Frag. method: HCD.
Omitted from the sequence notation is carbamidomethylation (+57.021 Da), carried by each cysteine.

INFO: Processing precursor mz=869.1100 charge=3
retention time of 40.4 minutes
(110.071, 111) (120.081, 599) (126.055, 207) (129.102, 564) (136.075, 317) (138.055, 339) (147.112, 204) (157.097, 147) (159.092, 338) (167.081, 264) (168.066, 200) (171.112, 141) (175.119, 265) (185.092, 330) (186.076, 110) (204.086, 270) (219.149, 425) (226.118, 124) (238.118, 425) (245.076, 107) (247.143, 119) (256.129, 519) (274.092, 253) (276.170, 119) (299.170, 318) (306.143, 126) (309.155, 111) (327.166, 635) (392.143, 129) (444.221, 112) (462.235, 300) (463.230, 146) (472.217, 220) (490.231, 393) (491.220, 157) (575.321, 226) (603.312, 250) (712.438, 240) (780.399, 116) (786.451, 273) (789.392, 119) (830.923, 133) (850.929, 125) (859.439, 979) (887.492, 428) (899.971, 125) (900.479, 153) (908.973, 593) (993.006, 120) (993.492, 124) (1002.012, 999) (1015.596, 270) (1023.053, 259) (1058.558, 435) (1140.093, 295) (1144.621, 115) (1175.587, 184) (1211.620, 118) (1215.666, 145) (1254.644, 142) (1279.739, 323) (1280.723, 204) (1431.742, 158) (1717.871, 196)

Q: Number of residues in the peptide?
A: It contains 25 residues.

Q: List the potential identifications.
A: PSAAYLWVGTGASEAEKTGAQELLR
Confidence in the match: 0.99

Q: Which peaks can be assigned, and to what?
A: y1 +R (175.12) | y7 (786.45) | y8 +T (887.49) | y9 +K (1015.60) | y10 +E (1144.62) | y11 +A (1215.67) | y13 +SE (1431.74) | y15 2+ +GA (780.40) | y16 2+ +T (830.92) | y17 +G (1717.87) | y17 2+ (859.44) | y18 2+ +V (908.97) | y19 2+ +W (1002.01) | y20 2+ +L (1058.56) | y21 2+ +Y (1140.09) | y24 2+ +SAA (1254.64) | b2 +PS (185.09) | b3 +A (256.13) | b4 +A (327.17) | b5 +Y (490.23) | b6 +L (603.31) | b7 +W (789.39) | y18-H2O 2+ (899.97) | y19-H2O 2+ (993.01) | y19-NH3 2+ (993.49) | b2-H2O (167.08) | b3-H2O (238.12) | b4-H2O (309.16) | b5-H2O (472.22) | a2 (157.10) | a4 (299.17) | a5 (462.24) | a6 (575.32) | AAY internal (306.14) | WVGT internal (444.22) | YLW internal (463.23) | Imm-Y (136.08) | Imm-W (159.09) | y18-H2O 2+ 13C (900.48)